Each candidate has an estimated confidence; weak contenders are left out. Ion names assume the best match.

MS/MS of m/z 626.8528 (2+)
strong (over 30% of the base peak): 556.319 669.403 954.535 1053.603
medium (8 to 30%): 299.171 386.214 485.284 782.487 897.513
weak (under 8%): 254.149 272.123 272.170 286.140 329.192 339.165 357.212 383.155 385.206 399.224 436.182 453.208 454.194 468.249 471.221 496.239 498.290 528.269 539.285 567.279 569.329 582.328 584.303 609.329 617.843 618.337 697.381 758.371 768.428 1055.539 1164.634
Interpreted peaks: 954.535: y(10); 1053.603: y(11); 556.319: y(6); 669.403: y(7); 386.214: y(4); 782.487: y(8); 897.513: y(9); 485.284: y(5); 299.171: b(3); 582.328: y(12)-H2O++; 329.192: y(3); 272.123: internal VGD; 584.303: b(6); 1164.634: y(12)-NH3; 385.206: internal VGDL; 697.381: b(7); 471.221: b(5); 339.165: b(4)-NH3; 618.337: prec-NH3++; 286.140: internal GDL; 399.224: internal GDLL; 617.843: prec-H2O++; 272.170: y(2); 768.428: b(8); 453.208: b(5)-H2O; 454.194: b(5)-NH3; 567.279: b(6)-NH3
Best hit: AQVGDLLAVGGPR (secure, 99%)
Mods: none
Mass error: -2.0 ppm
Bonds covered: 10 of 12
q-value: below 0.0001
Protein match: Iron-chelator utilization protein (MXAN_3639, Q1D697)
Position in protein: 122-134
Taxon: Myxococcus xanthus
Observed mass: 1251.691 Da

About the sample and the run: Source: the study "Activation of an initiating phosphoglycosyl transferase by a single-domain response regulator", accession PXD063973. The analysed material came from Myxococcus xanthus DK 1622. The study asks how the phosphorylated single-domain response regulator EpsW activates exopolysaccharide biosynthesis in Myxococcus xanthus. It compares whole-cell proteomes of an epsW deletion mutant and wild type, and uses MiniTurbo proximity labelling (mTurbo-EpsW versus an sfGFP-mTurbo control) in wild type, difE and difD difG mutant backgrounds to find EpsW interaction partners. Recorded for this sample: strain: DK1622 background; material: cells. Peptides were generated by digestion with trypsin. Instrument used: Orbitrap Exploris 480. Fragmentation used: HCD.